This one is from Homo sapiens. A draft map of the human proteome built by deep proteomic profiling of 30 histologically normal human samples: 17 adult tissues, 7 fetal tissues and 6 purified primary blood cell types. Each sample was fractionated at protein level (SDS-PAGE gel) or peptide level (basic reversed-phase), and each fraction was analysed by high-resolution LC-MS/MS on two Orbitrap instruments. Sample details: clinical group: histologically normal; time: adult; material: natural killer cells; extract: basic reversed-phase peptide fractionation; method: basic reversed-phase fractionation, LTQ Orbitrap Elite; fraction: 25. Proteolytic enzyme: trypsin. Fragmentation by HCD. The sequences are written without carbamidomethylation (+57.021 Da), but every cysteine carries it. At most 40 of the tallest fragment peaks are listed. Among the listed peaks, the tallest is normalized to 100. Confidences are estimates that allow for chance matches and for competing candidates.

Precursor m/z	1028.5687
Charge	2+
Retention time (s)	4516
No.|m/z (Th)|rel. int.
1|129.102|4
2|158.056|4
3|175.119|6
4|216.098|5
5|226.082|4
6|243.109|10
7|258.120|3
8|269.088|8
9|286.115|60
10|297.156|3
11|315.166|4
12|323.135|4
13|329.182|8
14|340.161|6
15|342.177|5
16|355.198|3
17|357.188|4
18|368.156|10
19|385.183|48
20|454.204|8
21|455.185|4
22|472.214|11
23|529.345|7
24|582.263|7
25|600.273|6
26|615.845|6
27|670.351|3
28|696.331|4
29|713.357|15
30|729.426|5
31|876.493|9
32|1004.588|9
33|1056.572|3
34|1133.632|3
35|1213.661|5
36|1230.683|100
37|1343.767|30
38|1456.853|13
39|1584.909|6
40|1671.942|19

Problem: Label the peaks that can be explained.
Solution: 175.12 y1 | 529.35 y4 | 729.43 y6 | 876.49 y7 | 1004.59 y8 | 1133.63 y9 | 1230.68 y10 | 615.85 y10++ | 1343.77 y11 | 1456.85 y12 | 1584.91 y13 | 1671.94 y14 | 158.06 b1 | 286.12 b2 | 385.18 b3 | 472.21 b4 | 600.27 b5 | 713.36 b6 | 1213.66 y10-NH3 | 269.09 b2-NH3 | 368.16 b3-NH3 | 454.20 b4-H2O | 455.19 b4-NH3 | 582.26 b5-H2O | 696.33 b6-NH3 | 258.12 a2 | 357.19 a3 | 216.10 int. SQ | 297.16 int. QVS-H2O | 315.17 int. QVS | 329.18 int. SQL | 355.20 int. PEK

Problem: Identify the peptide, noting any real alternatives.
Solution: [+43.0058]-NQVSQLLPEKFAEQLIR
Assignment confidence: 99%

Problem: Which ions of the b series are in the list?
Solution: b1, b2, b3, b4, b5 and b6.

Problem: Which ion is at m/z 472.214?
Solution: The signal at m/z 472.214 corresponds to b4, namely the first 4 residues (NQVS), charge 1+.